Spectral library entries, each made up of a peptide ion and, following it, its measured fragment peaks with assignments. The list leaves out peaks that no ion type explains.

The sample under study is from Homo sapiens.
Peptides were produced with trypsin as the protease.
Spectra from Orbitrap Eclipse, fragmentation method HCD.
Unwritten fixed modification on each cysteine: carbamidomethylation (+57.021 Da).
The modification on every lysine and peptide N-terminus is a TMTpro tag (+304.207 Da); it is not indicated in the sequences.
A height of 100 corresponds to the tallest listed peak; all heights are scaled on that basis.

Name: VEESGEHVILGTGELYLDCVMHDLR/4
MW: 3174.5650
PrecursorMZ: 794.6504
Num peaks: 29
110.071 38 immonium H
136.075 35 immonium Y
175.118 9 y1
187.071 6 internal-GE
288.202 53 y2
403.229 9 y3
404.282 7 b1
527.760 6 b7-H2O(2+)
533.325 8 b2
536.765 100 b7(2+)
540.287 13 y4
586.299 48 b8(2+)
642.841 28 b9(2+)
643.342 30 b9(2+) M+1
662.367 7 b3
671.328 18 y5
699.382 17 b10(2+)
770.398 9 y6
806.420 6 b5
871.448 20 b14(2+)
871.949 24 b14(2+) M+1
907.467 7 a6
930.426 19 y7
935.462 49 b6
1045.452 25 y8
1158.535 17 y9
1159.537 19 y9 M+1
1321.598 12 y10
1322.603 14 y10 M+1
Confidence in the match: 99%

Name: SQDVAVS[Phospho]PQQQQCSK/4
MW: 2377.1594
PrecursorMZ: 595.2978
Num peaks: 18
226.118 6 internal-PQ
257.124 6 internal-QQ
305.213 12 cleaved tag
354.176 5 internal-PQQ
392.246 12 b1
404.718 4 y4-H2O(2+)
451.319 33 y1
520.304 11 b2
538.351 40 y2
570.802 16 p-H3PO4(4+)
571.053 7 p-H3PO4(4+) M+1
635.331 100 b3
698.381 26 y3
734.399 26 b4
805.435 32 b5
809.413 5 y4-NH3
826.439 8 y4
954.497 5 y5
Confidence in the match: 99%